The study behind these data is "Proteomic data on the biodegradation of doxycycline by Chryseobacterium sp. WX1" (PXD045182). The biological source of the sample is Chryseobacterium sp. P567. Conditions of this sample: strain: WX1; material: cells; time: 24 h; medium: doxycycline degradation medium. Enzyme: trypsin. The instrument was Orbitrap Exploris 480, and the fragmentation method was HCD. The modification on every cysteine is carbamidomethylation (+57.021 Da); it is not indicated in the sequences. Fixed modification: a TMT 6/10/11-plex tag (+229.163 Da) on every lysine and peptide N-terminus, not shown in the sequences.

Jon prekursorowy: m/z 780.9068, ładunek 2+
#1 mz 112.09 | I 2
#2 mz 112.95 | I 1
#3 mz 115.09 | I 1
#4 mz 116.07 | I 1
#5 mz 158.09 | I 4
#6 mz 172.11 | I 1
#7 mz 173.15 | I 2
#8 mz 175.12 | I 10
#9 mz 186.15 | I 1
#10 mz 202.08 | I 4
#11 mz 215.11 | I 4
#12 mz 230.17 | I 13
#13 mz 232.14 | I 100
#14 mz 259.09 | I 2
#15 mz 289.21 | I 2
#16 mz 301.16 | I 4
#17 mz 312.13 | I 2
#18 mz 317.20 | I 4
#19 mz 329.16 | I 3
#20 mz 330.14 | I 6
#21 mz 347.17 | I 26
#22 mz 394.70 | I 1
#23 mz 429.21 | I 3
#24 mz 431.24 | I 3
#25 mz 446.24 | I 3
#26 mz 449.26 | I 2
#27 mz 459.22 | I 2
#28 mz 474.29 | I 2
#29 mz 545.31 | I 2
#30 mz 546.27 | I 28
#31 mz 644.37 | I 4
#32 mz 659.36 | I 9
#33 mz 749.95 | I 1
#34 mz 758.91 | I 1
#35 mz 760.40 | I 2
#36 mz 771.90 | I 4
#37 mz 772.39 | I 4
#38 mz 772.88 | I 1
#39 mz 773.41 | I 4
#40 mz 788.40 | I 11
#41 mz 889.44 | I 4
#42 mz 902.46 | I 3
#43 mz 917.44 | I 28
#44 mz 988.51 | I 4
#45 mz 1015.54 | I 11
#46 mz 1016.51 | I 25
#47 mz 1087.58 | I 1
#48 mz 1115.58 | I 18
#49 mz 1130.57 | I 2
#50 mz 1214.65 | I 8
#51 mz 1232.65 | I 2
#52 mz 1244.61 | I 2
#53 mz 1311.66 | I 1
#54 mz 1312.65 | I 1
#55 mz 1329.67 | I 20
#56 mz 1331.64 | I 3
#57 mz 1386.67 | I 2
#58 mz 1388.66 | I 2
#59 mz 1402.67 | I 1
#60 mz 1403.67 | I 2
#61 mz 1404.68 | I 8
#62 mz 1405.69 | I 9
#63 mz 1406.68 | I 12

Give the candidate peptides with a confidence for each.
SNN[Deamidated]IEEVVVN[Deamidated]GR, high

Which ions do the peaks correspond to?
112.09 = imm R-17, 158.09 = y1-17, 175.12 = y1, 215.11 = y2-17, 230.17 = tag ion, 232.14 = y2, 259.09 = internal EE, 289.21 = a1, 317.20 = b1, 329.16 = y3-18, 330.14 = y3-17, 347.17 = y3, 429.21 = y4-17, 431.24 = b2, 446.24 = y4, 545.31 = y5, 546.27 = b3, 644.37 = y6, 659.36 = b4, 760.40 = a5, 771.90 = p-18(2+), 772.39 = p-17(2+), 773.41 = y7, 788.40 = b5, 889.44 = a6, 902.46 = y8, 917.44 = b6, 988.51 = a7, 1015.54 = y9, 1016.51 = b7, 1087.58 = a8, 1115.58 = b8, 1130.57 = y10, 1214.65 = b9, 1244.61 = y11, 1311.66 = b10-18, 1312.65 = b10-17, 1329.67 = b10

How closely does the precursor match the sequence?
A theoretical m/z of 780.9070 puts the error at -0.2 ppm.

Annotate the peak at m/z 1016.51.
m/z 1016.51 is identified as b7, representing the first 7 residues (SNNIEEV), charge 1+.

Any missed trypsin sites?
Count: 0.